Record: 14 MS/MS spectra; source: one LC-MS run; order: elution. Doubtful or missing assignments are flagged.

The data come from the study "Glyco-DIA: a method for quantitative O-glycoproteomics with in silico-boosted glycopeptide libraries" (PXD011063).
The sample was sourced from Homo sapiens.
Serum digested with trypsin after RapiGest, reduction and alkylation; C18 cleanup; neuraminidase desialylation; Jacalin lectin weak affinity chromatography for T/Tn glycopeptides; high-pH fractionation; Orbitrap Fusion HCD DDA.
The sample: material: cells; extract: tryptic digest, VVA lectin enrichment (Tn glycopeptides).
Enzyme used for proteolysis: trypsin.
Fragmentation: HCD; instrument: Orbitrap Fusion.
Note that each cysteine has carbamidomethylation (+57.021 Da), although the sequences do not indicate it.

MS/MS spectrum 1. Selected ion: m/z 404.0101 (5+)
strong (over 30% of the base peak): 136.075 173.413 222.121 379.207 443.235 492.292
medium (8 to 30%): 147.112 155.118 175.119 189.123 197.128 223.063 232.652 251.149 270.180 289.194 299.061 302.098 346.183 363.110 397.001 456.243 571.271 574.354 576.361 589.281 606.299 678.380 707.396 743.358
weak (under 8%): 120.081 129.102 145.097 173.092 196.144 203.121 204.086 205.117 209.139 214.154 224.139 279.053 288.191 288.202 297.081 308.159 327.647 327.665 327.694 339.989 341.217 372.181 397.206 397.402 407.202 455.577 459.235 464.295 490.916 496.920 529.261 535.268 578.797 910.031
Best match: QLTANTGHTIHVHYPGNR
Estimated confidence: probable
Calculated mass: 2015.0086 Da
Fragment matches:
- 136.08: imm. Y
- 175.12: y(1)
- 214.15: a(2)
- 222.12: y(4)^2+
- 224.14: b(2)-18
- 346.18: y(3)
- 372.18: y(6)^2+
- 397.21: b(4)-17
- 443.24: y(4)
- 496.92: y(13)^3+
- 578.80: b(11)-18^2+
- 606.30: y(5)
- 743.36: y(6)

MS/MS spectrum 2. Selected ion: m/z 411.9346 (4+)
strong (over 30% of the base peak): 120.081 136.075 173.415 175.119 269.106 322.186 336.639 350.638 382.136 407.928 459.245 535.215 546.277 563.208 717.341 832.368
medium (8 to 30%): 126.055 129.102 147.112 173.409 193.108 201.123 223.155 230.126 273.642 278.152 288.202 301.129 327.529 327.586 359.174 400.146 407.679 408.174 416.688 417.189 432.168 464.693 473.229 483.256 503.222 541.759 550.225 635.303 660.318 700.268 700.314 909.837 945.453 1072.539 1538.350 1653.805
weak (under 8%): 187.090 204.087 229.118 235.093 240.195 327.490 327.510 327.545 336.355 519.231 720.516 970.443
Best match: HMMYHLDGNSHFR
Estimated confidence: secure
Calculated mass: 1643.7086 Da
Fragment matches:
- 120.08: imm. F
- 136.08: imm. Y
- 175.12: y(1)
- 201.12: LD-28 internal
- 229.12: LD internal
- 230.13: y(3)^2+
- 269.11: b(2)
- 273.64: y(4)^2+
- 301.13: YH internal
- 322.19: y(2)
- 350.64: b(5)^2+
- 359.17: y(6)^2+
- 382.14: b(3)-18
- 400.15: b(3)
- 407.68: p-17^4+
- 408.17: y(7)-17^2+
- 416.69: y(7)^2+
- 417.19: y(7)^2+ isotope
- 432.17: MYH internal
- 459.25: y(3)
- 464.69: b(7)^2+
- 473.23: y(8)^2+
- 503.22: y(12)^3+
- 535.22: a(4)
- 541.76: y(9)^2+
- 546.28: y(4)
- 550.23: b(9)^2+
- 563.21: b(4)
- 660.32: y(5)
- 700.27: b(5)
- 700.31: y(6)-17
- 717.34: y(6)
- 832.37: y(7)
- 945.45: y(8)

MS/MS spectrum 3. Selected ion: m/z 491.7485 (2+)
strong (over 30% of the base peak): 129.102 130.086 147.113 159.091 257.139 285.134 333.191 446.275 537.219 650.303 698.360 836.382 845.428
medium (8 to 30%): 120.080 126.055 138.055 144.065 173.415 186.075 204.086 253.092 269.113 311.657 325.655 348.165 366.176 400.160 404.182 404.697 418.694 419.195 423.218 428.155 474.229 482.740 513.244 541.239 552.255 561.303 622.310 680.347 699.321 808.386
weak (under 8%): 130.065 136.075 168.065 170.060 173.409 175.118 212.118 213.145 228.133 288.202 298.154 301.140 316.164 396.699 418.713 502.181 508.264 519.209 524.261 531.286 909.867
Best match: HFHDLWK
Estimated confidence: secure
Calculated mass: 981.4821 Da
Fragment matches:
- 120.08: imm. F
- 129.10: y(1)-18
- 130.09: y(1)-17
- 147.11: y(1)
- 159.09: imm. W
- 253.09: HD internal
- 257.14: a(2)
- 269.11: b(4)^2+
- 285.13: b(2)
- 316.16: y(2)-17
- 325.66: b(5)^2+
- 333.19: y(2)
- 366.18: HDL internal
- 400.16: FHD internal
- 404.18: b(3)-18
- 418.69: b(6)^2+
- 419.20: b(6)^2+ isotope
- 423.22: y(6)^2+
- 446.28: y(3)
- 482.74: p-18^2+
- 513.24: FHDL internal
- 519.21: b(4)-18
- 537.22: b(4)
- 552.26: HDLW internal
- 561.30: y(4)
- 622.31: a(5)
- 650.30: b(5)
- 680.35: y(5)-18
- 698.36: y(5)
- 808.39: a(6)
- 836.38: b(6)
- 845.43: y(6)

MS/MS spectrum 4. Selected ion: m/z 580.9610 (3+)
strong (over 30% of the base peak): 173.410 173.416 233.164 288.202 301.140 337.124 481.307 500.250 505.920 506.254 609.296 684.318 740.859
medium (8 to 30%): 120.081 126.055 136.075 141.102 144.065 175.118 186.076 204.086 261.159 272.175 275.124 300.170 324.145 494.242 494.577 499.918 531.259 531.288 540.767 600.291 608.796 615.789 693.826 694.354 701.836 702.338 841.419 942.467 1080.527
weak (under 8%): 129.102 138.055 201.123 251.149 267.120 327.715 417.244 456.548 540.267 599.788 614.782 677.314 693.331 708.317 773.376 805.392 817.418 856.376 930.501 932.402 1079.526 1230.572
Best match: FIIHNALSHCCLAGK
Estimated confidence: probable
Calculated mass: 1739.8600 Da
Fragment matches:
- 120.08: imm. F
- 129.10: y(1)-18
- 233.16: a(2)
- 261.16: b(2)
- 456.55: y(12)^3+
- 494.24: y(13)^3+
- 494.58: y(13)^3+ isotope
- 531.26: y(5)-17
- 615.79: y(11)^2+
- 677.31: b(11)^2+
- 684.32: y(12)^2+
- 708.32: y(6)
- 740.86: y(13)^2+
- 932.40: y(8)
- 1230.57: y(11)

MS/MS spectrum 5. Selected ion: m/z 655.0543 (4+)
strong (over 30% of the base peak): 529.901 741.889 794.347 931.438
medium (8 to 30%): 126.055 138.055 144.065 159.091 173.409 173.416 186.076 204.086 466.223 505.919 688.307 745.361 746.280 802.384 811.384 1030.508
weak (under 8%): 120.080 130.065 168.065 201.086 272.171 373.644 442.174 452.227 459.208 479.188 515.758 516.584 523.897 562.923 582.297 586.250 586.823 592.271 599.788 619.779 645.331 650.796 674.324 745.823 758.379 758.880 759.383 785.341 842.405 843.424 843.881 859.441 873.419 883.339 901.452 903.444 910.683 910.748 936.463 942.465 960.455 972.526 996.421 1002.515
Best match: DAARPAYWVPDHEILHCHNCR
Estimated confidence: secure
Calculated mass: 2616.1863 Da
Fragment matches:
- 159.09: imm. W
- 373.64: y(5)^2+
- 442.17: y(6)^2+
- 459.21: y(10)^3+
- 466.22: b(8)^2+
- 479.19: PDHE internal
- 515.76: b(9)^2+
- 529.90: y(12)^3+
- 562.92: y(13)^3+
- 582.30: b(6)
- 586.25: y(4)
- 592.27: PDHEI internal
- 619.78: y(9)^2+
- 650.80: p-17^4+
- 688.31: y(10)^2+
- 745.36: b(7)
- 745.82: y(11)^2+
- 746.28: y(5)
- 785.34: y(12)-18^2+
- 794.35: y(12)^2+
- 802.38: b(14)-18^2+
- 811.38: b(14)^2+
- 843.88: y(13)^2+
- 883.34: y(6)
- 903.44: a(8)
- 931.44: b(8)
- 936.46: b(16)^2+
- 996.42: y(7)
- 1002.52: a(9)
- 1030.51: b(9)

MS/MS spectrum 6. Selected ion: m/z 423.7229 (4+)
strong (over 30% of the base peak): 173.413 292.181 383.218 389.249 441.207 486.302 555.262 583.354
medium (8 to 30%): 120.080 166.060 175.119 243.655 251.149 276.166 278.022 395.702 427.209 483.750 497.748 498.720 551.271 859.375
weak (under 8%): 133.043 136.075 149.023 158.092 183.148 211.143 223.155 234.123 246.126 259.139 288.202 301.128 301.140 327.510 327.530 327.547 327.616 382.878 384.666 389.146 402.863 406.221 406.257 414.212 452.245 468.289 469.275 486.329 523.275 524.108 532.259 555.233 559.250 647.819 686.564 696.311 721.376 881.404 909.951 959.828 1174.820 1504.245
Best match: LHYHLGCLDPPLTR
Estimated confidence: secure
Calculated mass: 1690.8613 Da
Fragment matches:
- 133.04: imm. C(cam)
- 136.08: imm. Y
- 158.09: y(1)-17
- 175.12: y(1)
- 183.15: PL-28 internal
- 211.14: PL internal
- 223.16: a(2)
- 243.66: y(4)^2+
- 251.15: b(2)
- 259.14: y(2)-17
- 276.17: y(2)
- 292.18: y(5)^2+
- 301.13: HY internal
- 389.15: CLD internal
- 389.25: y(3)
- 402.86: b(10)^3+
- 414.21: b(3)
- 441.21: b(7)^2+
- 468.29: y(4)-18
- 469.28: y(4)-17
- 486.30: y(4)
- 497.75: b(8)^2+
- 523.28: a(4)
- 551.27: b(4)
- 555.26: b(9)^2+
- 583.35: y(5)
- 721.38: b(6)
- 881.40: b(7)

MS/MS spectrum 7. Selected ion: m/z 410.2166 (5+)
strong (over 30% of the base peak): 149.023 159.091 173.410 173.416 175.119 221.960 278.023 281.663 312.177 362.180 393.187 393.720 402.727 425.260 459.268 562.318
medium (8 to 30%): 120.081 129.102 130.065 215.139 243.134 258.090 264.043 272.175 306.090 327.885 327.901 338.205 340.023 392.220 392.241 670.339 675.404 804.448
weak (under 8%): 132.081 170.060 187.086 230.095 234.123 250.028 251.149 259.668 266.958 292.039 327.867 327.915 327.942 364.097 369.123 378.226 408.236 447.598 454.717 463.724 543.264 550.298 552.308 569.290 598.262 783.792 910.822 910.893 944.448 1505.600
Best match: QSIKETPCWIEIHLHR
Estimated confidence: secure
Calculated mass: 2046.0469 Da
Fragment matches:
- 159.09: imm. W
- 175.12: y(1)
- 215.14: IE-28 internal
- 230.10: PC-28 internal
- 243.13: IE internal
- 251.15: IH internal
- 258.09: PC internal
- 281.66: y(4)^2+
- 312.18: y(2)
- 338.21: y(5)^2+
- 393.72: y(6)-18^2+
- 402.73: y(6)^2+
- 408.24: y(3)-17
- 425.26: y(3)
- 459.27: y(7)^2+
- 463.72: b(8)-18^2+
- 552.31: y(8)^2+
- 562.32: y(4)
- 569.29: b(5)-17
- 670.34: b(6)-17
- 675.40: y(5)
- 804.45: y(6)
- 944.45: b(8)

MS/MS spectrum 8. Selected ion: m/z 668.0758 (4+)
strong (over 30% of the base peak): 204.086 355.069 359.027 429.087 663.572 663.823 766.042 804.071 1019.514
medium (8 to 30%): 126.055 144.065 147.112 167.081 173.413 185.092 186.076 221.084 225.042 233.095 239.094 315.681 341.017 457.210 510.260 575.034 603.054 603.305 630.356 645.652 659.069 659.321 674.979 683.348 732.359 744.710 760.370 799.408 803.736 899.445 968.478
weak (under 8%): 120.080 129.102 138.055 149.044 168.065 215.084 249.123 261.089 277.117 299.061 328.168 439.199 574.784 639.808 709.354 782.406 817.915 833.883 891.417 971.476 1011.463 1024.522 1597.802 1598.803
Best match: EMITM(ox)LHYDLLHHPYEPSGNKK
Estimated confidence: probable
Calculated mass: 2668.2778 Da
Fragment matches:
- 129.10: y(1)-18
- 147.11: y(1)
- 167.08: PS-18 internal
- 185.09: PS internal
- 233.10: a(2)
- 261.09: b(2)
- 315.68: y(6)^2+
- 457.21: b(4)-18
- 510.26: y(9)^2+
- 574.78: y(19)^4+
- 575.03: y(19)^4+ isotope
- 603.05: y(20)^4+
- 603.31: y(20)^4+ isotope
- 630.36: y(6)
- 645.65: y(16)^3+
- 663.57: p-18^4+
- 663.82: p-17^4+
- 683.35: y(17)^3+
- 732.36: y(18)^3+
- 766.04: y(19)^3+
- 803.74: y(20)^3+
- 804.07: y(20)^3+ isotope
- 817.92: y(14)^2+
- 899.45: y(15)^2+
- 1011.46: b(16)-18^2+
- 1019.51: y(9)
- 1024.52: y(17)^2+

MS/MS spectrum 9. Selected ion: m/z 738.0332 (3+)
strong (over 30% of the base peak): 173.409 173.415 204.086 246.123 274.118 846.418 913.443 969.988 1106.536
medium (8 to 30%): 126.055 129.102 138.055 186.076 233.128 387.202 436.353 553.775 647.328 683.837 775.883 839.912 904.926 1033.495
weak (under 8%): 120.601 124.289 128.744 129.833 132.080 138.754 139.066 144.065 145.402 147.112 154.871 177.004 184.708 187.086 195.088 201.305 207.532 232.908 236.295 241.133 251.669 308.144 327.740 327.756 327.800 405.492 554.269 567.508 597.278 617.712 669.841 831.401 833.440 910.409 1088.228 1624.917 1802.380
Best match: SWLFQHIGHPYPTEDEKK
Estimated confidence: probable
Calculated mass: 2211.0749 Da
Fragment matches:
- 129.10: y(1)-18
- 147.11: y(1)
- 195.09: GH internal
- 246.12: a(2)
- 274.12: b(2)
- 387.20: b(3)
- 553.78: b(9)^2+
- 683.84: b(11)^2+
- 775.88: y(13)^2+
- 831.40: y(14)-17^2+
- 839.91: y(14)^2+
- 846.42: y(7)
- 904.93: b(15)^2+
- 913.44: y(15)^2+
- 969.99: y(16)^2+
- 1033.50: b(17)^2+
- 1106.54: p^2+

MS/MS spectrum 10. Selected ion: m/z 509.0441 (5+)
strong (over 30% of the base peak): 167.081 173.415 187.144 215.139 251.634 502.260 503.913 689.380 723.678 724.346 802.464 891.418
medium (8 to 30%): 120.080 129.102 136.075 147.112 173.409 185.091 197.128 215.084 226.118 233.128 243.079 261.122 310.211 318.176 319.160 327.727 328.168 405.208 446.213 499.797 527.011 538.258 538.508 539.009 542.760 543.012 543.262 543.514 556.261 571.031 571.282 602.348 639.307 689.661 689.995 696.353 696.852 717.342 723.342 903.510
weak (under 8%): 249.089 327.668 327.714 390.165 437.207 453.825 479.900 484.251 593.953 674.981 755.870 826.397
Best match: EMITM(ox)LHYDLLHHPYEPSGNK
Estimated confidence: favoured
Close rivals: EM(ox)ITMLHYDLLHHPYEPSGNK - outside chance
Too few site-determining ions to place the modification firmly.
Fragment matches, assuming the first:
- 129.10: y(1)-18
- 136.08: imm. Y
- 147.11: y(1)
- 243.08: b(2)-18
- 251.63: y(5)^2+
- 318.18: y(3)
- 390.17: PYE internal
- 405.21: y(4)
- 437.21: y(8)-18^2+
- 446.21: y(8)^2+
- 484.25: y(5)-18
- 502.26: y(5)
- 689.66: y(17)^3+
- 696.35: y(12)^2+
- 723.34: y(18)^3+
- 723.68: y(18)^3+ isotope
- 826.40: y(14)-18^2+
- 891.42: y(8)

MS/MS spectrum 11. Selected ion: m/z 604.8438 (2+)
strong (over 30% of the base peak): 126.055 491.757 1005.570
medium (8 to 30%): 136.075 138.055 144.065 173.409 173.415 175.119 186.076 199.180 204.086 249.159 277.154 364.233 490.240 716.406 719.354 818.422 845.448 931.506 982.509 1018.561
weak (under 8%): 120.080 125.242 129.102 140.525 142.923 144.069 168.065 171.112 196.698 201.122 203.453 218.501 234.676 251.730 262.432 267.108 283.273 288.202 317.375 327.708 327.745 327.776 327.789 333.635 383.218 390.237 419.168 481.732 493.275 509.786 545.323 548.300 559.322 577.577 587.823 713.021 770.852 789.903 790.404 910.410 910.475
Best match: LLHELLWER
Estimated confidence: secure
Calculated mass: 1207.6713 Da
Fragment matches:
- 175.12: y(1)
- 199.18: a(2)
- 364.23: b(3)
- 490.24: y(3)
- 491.76: y(7)^2+
- 493.28: b(4)
- 548.30: y(8)^2+
- 716.41: y(5)
- 845.45: y(6)
- 982.51: y(7)

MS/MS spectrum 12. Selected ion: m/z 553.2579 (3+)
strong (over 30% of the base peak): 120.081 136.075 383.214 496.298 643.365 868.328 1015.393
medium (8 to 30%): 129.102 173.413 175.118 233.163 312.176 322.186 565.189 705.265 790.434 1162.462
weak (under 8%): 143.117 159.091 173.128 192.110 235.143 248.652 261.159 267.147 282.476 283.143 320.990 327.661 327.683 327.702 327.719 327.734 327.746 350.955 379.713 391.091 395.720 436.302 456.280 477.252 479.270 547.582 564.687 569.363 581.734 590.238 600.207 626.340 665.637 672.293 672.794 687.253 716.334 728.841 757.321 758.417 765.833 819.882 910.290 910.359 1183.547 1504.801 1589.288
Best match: KWCDDYFFIAHR
Estimated confidence: secure
Calculated mass: 1656.7507 Da
Fragment matches:
- 120.08: imm. F
- 136.08: imm. Y
- 159.09: imm. W
- 175.12: y(1)
- 192.11: y(3)^2+
- 233.16: FI-28 internal
- 248.65: y(4)^2+
- 261.16: FI internal
- 312.18: y(2)
- 322.19: y(5)^2+
- 383.21: y(3)
- 391.09: CDD internal
- 395.72: y(6)^2+
- 477.25: y(7)^2+
- 479.27: y(4)-17
- 496.30: y(4)
- 547.58: p-17^3+
- 581.73: b(8)^2+
- 590.24: b(4)
- 626.34: y(5)-17
- 643.37: y(5)
- 672.29: y(10)^2+
- 672.79: y(10)^2+ isotope
- 687.25: b(5)-18
- 705.27: b(5)
- 790.43: y(6)
- 868.33: b(6)
- 1015.39: b(7)
- 1162.46: b(8)
- 1183.55: y(9)

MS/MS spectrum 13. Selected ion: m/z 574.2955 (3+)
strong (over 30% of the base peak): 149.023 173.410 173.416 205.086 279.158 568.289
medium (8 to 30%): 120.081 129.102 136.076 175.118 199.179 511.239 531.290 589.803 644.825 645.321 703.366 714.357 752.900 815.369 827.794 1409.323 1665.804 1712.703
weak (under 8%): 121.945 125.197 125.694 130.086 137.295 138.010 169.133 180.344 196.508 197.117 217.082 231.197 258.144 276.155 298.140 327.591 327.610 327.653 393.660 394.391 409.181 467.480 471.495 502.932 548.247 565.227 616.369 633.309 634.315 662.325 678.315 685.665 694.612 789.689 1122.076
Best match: ESVVQHLIHLCEEK
Estimated confidence: secure
Calculated mass: 1719.8614 Da
Fragment matches:
- 129.10: y(1)-18
- 130.09: y(1)-17
- 217.08: b(2)
- 258.14: y(2)-18
- 276.16: y(2)
- 298.14: b(3)-18
- 565.23: y(4)
- 568.29: p-18^3+
- 589.80: y(9)^2+
- 644.83: y(10)-18^2+
- 645.32: y(10)-17^2+
- 662.33: b(6)-18
- 678.32: y(5)
- 703.37: y(11)^2+
- 714.36: b(12)-18^2+
- 752.90: y(12)^2+
- 815.37: y(6)

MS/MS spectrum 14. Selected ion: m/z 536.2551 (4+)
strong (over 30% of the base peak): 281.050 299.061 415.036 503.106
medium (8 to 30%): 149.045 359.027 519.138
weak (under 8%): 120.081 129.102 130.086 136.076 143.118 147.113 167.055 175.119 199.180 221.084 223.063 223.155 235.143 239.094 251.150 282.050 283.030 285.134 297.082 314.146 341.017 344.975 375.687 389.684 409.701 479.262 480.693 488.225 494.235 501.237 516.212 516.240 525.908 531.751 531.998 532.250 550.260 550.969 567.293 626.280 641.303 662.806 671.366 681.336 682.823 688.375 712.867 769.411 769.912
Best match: HLQDFHLNGFDHNFCLK
Estimated confidence: probable
Calculated mass: 2140.9901 Da
Fragment matches:
- 120.08: imm. F
- 129.10: y(1)-18
- 130.09: y(1)-17
- 147.11: y(1)
- 223.16: a(2)
- 251.15: b(2)
- 389.68: b(6)^2+
- 409.70: y(6)^2+
- 494.24: b(4)
- 501.24: y(12)^3+
- 525.91: b(13)^3+
- 532.00: p-17^4+
- 532.25: p-17^4+ isotope
- 550.26: y(13)^3+
- 567.29: y(4)
- 626.28: y(10)^2+
- 641.30: b(5)
- 662.81: b(11)^2+
- 681.34: y(5)
- 682.82: y(11)^2+